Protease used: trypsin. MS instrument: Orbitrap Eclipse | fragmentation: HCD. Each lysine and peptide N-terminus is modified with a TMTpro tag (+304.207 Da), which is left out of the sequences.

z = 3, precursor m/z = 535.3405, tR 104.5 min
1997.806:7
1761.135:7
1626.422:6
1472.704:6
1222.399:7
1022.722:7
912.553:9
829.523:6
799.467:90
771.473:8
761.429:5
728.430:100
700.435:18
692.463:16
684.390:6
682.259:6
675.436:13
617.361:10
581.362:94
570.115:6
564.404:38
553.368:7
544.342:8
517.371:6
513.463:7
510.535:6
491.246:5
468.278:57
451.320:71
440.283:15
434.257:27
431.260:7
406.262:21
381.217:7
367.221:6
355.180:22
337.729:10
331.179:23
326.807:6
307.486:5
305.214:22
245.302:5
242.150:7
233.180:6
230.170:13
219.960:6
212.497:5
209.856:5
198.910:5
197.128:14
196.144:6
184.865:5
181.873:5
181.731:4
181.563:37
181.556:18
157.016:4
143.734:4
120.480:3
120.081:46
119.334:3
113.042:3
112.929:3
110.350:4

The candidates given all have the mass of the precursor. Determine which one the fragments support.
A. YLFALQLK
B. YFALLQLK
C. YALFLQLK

Option A. Matched b and y ion counts: 8 for A, 6 for B and 6 for C.

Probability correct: 0.99
Interpreted peaks: b(3) 728.430, b(2) 581.362, b(4) 799.467, y(1) 451.320, b(1) 468.278, imm. F 120.081, y(2) 564.404, cleaved tag 305.214, a(3) 700.435, y(3) 692.463, a(1) 440.283, y(3)-NH3 675.436, b(5) 912.553, a(4) 771.473, int. LQ 242.150, a(2) 553.368